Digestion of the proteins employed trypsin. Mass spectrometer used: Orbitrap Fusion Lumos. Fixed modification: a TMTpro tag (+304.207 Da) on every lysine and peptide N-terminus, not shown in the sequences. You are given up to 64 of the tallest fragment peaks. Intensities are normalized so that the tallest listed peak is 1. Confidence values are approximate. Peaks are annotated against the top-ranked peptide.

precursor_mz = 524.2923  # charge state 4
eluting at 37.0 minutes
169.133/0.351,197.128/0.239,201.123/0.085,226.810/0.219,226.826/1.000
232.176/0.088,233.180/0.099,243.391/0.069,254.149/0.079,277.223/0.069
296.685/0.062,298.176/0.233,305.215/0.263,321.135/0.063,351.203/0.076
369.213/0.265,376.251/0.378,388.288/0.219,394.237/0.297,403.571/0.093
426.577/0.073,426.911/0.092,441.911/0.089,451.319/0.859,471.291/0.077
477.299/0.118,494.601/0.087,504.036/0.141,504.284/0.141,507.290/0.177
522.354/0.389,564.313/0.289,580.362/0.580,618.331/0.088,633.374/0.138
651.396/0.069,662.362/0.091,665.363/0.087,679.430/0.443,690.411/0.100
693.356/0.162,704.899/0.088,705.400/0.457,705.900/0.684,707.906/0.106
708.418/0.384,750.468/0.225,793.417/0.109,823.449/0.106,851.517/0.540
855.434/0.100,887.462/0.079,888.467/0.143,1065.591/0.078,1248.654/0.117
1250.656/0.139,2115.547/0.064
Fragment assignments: y1 (451.319) | y2 (522.354) | y3 (651.396) | y4 (708.418) | b1 (376.251) | b2 (507.290) | b3 (564.313) | b4 (693.356) | y4-H2O (690.411) | a4 (665.363) | tag ion (305.215)
Hits:
1) AMGEM[Oxidation]KNGEAK (confidence 99%)
PTMs: oxidation on M5
Calculated monoisotopic mass: 2093.1431 Da
Share of listed intensity explained: 26%
Observed mass: 2093.140 Da